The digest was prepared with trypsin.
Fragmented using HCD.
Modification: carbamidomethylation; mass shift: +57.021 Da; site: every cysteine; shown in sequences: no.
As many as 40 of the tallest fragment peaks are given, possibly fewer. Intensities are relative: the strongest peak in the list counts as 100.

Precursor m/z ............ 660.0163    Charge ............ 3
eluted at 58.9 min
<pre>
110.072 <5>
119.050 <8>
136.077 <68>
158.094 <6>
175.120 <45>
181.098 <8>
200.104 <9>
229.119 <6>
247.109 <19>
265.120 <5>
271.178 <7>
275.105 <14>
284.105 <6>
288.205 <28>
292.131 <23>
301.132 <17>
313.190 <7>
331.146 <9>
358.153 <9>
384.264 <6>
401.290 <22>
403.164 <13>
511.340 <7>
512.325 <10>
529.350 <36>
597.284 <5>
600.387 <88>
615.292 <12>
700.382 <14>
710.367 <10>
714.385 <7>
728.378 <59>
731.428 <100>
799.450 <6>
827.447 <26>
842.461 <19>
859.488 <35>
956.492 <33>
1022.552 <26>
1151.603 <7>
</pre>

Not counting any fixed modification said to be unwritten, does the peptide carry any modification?
Yep: deamidation on Q9.

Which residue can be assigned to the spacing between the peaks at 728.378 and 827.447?
The residue matching the gap of 99.069 is valine (V), residue mass 99.068.

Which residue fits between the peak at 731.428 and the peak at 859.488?
The gap is 128.060, which matches glutamine (Q), residue mass 128.059.

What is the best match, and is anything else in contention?
YHGLSGLVQ[Deamidated]YQMAQLLR 0.99

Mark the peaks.
110.072 -> imm(H), 136.077 -> imm(Y), 158.094 -> y(1)-NH3, 175.120 -> y(1), 200.104 -> internal AQ, 229.119 -> internal VQ[Deamidated], 271.178 -> y(2)-NH3, 288.205 -> y(2), 292.131 -> internal YQ, 301.132 -> b(2), 313.190 -> internal AQL, 331.146 -> internal QMA, 358.153 -> b(3), 384.264 -> y(3)-NH3, 401.290 -> y(3), 511.340 -> y(4)-H2O, 512.325 -> y(4)-NH3, 529.350 -> y(4), 597.284 -> b(6)-H2O, 600.387 -> y(5), 615.292 -> b(6), 700.382 -> a(7), 710.367 -> b(7)-H2O, 728.378 -> b(7), 731.428 -> y(6), 799.450 -> a(8), 827.447 -> b(8), 842.461 -> y(7)-NH3, 859.488 -> y(7), 956.492 -> b(9), 1022.552 -> y(8), 1151.603 -> y(9)

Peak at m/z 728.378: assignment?
m/z 728.378 is b(7): the first 7 residues (YHGLSGL), charge 1+.